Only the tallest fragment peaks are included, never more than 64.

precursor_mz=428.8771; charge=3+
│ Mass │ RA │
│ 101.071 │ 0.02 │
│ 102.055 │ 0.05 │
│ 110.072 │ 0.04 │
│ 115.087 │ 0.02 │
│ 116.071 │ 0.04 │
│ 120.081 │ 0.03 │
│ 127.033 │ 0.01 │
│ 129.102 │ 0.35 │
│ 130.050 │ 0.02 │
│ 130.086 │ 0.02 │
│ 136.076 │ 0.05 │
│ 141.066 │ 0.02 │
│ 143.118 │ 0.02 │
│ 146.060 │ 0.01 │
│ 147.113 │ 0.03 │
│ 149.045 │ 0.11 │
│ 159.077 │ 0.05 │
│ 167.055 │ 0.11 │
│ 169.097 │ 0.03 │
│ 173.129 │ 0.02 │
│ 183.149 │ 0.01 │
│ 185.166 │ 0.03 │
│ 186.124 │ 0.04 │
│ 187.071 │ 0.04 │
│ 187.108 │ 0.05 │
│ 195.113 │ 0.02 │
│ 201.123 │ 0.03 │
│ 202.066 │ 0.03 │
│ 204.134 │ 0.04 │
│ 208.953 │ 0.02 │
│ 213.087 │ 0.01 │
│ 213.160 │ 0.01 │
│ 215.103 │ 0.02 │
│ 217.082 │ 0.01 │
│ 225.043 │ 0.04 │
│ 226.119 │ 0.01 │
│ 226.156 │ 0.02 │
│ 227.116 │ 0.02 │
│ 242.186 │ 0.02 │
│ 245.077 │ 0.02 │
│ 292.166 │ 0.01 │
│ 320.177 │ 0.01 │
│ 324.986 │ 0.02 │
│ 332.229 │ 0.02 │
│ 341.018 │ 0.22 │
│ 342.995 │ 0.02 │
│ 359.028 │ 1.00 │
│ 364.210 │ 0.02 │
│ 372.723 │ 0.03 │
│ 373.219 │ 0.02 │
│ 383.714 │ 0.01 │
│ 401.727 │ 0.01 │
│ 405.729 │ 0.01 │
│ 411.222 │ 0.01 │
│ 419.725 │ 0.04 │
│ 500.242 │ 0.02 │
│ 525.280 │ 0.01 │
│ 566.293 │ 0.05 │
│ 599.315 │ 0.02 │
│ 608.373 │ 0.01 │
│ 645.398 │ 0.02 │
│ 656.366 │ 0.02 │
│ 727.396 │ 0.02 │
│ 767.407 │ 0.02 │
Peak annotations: 147.11 -> y1 +K | 204.13 -> y2 +G | 332.23 -> y3 +K | 608.37 -> y5 +YL | 500.24 -> y8^2 +DEM[+15.9949] | 215.10 -> b2 +VD | 129.10 -> y1-H2O | 130.09 -> y1-NH3 | 186.12 -> y2-H2O | 187.11 -> a2 | 102.06 -> immonium E | 136.08 -> immonium Y
Possible peptides:
1. VDADEM[+15.9949]YLKGK	0.90
Modified residues: oxidation on M6; Chemical formula: C55H89N13O20S; Error: +2.1 ppm; Backbone bonds with an ion: 6 of 10; Residues the ladder does not order: V1-D2, D4-M6, Y7-L8

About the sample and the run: Derived from Siniperca chuatsi. Sample details: material: fermented fish (Chouguiyu); treatment: spontaneous fermentation; time: 8 days fermentation; extract: peptide extract (0.01 M HCl, ethanol deproteinised). These are peptides measured without any protease digest. How were the spectra acquired? On Q Exactive HF, using HCD.